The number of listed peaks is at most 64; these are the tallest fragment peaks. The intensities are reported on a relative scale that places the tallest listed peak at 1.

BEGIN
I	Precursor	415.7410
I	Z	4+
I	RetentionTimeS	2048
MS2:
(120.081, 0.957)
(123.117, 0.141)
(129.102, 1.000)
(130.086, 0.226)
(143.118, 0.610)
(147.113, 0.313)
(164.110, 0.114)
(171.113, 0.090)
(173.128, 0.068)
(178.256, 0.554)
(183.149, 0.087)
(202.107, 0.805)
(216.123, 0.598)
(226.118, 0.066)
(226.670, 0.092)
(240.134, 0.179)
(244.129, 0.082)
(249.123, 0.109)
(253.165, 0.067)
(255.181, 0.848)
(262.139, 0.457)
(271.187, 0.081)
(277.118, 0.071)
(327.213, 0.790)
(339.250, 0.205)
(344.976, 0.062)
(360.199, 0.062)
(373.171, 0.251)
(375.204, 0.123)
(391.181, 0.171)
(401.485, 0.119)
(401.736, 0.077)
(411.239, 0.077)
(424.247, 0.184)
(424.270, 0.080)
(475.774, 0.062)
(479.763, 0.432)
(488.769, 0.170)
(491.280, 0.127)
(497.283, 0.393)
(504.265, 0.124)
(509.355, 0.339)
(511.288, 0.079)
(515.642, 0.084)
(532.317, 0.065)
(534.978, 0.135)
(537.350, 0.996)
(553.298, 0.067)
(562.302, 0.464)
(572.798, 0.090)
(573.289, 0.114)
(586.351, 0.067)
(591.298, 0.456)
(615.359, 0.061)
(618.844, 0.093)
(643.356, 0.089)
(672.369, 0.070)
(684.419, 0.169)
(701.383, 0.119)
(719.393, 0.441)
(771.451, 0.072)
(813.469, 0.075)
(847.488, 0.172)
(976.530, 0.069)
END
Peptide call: GLRPLFEKKSLEDK (very high, 99%)
PTMs: none
Calculated mass: 1658.9356 Da
Matched intensity: 69%
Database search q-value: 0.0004
Source protein: Prothrombin (F2, P00734)
Position in protein: 337-350
Order taken from the database: none
Fragment ions: y1-H2O 129.10; b5 537.35; immonium F 120.08; b3 327.21; a2 143.12; y9^2 562.30; y2 262.14; y5 591.30; y6 719.39; y8-H2O^2 479.76; y12^3 497.28; a5 509.36; y1 147.11; y3-H2O 373.17; y1-NH3 130.09; y7^2 424.25; y7 847.49; y3 391.18; y8^2 488.77; b6 684.42; y13^3 534.98; y4 504.27; y9^3 375.20; y6-H2O 701.38; y13^4 401.49; b3^2 164.11; y5-H2O 573.29; FE-CO internal 249.12; y10^2 618.84; b2 171.11; y2-H2O 244.13; b4 424.27; y13^4 isotope 401.74; parent-H2O^4 411.24; FE internal 277.12; y8 976.53; y9-H2O^2 553.30; y6^2 360.20

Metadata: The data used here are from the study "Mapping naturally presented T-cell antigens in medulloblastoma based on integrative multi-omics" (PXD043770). organism=Homo sapiens. Protease: none. Spectra were recorded on Orbitrap Fusion Lumos using HCD fragmentation.